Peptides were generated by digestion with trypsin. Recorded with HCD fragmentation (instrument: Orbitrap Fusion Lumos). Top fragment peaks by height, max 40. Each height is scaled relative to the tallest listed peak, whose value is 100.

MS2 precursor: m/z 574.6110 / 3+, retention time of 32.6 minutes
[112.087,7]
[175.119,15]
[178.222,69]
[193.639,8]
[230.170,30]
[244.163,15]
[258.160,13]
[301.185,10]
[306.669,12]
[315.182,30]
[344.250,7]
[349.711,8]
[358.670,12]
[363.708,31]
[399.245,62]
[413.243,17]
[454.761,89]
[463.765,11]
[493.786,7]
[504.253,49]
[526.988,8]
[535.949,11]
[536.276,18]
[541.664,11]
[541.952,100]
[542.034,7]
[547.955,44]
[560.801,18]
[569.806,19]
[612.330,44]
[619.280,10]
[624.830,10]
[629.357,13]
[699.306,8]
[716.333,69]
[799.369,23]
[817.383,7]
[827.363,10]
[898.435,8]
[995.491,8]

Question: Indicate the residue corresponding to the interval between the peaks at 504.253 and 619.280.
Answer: The gap comes to 115.027. The residue that fits is aspartate (D), residue mass 115.027.

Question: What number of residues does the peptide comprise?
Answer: 12 amino acid residues.

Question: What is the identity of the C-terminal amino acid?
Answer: R = arginine.

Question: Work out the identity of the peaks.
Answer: 175.119 -> y1 +R | 504.253 -> y4 +QNS | 619.280 -> y5 +D | 716.333 -> y6 +P | 358.670 -> y6++ | 193.639 -> b1++ +(tmt)-R | 258.160 -> b2++ +E | 629.357 -> b3 +N | 315.182 -> b3++ | 363.708 -> b4++ +P | 413.243 -> b5++ +V | 699.306 -> y6-NH3 | 799.369 -> y7-H3PO4 | 898.435 -> y8-H3PO4 | 995.491 -> y9-H3PO4 | 612.330 -> b3-NH3 | 306.669 -> b3-NH3++ | 454.761 -> b6-H3PO4++ | 560.801 -> b8-H3PO4++ | 624.830 -> b9-H3PO4++ | 541.952 -> p-H3PO4+++ | 112.087 -> Imm-R-NH3 | 230.170 -> whole tag

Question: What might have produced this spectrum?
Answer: (tmt)-RENPVT(ph)PDQNSR, probability 0.99

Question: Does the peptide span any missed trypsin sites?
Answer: 1, located after R1.